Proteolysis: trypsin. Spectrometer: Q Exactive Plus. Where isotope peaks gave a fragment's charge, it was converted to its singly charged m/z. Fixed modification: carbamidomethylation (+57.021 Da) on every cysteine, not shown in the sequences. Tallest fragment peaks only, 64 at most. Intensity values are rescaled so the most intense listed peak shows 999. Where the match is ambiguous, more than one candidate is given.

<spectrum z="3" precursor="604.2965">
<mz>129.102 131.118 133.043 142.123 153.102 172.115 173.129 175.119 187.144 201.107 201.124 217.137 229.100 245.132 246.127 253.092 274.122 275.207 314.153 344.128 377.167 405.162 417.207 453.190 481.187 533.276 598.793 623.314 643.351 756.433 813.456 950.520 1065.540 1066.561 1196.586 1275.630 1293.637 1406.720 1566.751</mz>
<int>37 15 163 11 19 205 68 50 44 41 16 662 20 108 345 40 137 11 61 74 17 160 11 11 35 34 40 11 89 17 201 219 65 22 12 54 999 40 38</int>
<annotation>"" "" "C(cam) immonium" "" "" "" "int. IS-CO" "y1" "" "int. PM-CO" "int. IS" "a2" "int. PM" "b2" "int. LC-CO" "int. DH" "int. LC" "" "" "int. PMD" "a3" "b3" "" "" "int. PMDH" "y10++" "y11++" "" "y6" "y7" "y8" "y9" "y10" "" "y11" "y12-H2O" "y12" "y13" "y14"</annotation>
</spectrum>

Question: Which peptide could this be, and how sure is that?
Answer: MLCIPMDHGISNGPIR, very strong